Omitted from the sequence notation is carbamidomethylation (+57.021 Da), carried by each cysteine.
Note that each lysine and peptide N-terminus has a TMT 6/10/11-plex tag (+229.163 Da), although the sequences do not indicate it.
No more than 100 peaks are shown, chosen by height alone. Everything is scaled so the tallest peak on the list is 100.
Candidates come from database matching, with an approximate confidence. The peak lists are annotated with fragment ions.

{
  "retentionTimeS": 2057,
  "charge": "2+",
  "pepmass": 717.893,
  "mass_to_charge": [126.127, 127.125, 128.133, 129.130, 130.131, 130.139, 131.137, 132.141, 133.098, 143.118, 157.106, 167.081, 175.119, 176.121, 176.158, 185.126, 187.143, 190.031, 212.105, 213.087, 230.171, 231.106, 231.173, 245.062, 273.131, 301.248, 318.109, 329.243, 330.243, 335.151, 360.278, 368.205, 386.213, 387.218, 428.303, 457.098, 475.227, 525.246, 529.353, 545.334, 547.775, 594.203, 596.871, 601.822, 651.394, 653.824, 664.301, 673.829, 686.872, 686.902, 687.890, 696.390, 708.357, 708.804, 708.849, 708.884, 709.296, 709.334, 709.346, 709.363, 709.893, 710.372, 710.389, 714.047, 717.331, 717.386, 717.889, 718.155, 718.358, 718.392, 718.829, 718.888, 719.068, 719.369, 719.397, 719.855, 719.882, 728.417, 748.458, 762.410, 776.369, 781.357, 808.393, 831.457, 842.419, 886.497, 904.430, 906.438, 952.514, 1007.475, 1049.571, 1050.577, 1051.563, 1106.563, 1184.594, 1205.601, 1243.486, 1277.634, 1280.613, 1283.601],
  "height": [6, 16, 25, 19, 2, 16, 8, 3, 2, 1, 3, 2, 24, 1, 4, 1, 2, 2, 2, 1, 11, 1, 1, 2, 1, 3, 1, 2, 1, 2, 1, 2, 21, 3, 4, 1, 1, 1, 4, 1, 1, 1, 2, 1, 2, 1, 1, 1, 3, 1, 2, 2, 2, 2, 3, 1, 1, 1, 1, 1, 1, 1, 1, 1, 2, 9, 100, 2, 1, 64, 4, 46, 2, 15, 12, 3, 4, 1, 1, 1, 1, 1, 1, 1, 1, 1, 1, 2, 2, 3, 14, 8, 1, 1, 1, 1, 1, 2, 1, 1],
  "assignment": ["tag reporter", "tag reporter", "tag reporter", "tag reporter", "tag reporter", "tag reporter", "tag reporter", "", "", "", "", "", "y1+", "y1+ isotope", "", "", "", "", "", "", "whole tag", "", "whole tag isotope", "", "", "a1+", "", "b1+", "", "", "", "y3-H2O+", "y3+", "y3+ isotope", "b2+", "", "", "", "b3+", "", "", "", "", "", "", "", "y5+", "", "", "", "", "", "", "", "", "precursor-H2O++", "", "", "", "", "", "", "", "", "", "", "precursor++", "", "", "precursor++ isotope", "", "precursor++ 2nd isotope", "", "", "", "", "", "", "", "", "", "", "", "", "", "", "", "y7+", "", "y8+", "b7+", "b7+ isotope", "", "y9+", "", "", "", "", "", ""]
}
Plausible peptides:
- VVTIEYDPNR [99%]
Modified residues: only the fixed ones; Calculated mass: 1433.7717 Da; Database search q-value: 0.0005; Residues the ladder does not order: I4-E5, Y6-D7, P8-N9

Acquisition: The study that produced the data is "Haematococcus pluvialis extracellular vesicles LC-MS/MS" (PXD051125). The study profiles the proteins of extracellular vesicles isolated from the culture medium of the microalga Haematococcus pluvialis at three growth stages (green vegetative motile, green nonmotile, red nonmotile cyst), grown under high light and sodium acetate stress. Two biological replicates per stage were TMT-labelled, pooled, and fractionated by HPLC before LC-MS/MS. Conditions of this sample: organism: Haematococcus pluvialis; material: extracellular vesicles from culture medium; treatment: high light (350 µmol/m2/s) and sodium acetate (45 mM) stress; extract: exosome protein extraction kit, tryptic peptides; method: TMT labelling, HPLC fractionation, LC-MS/MS. Proteolysis was carried out with trypsin.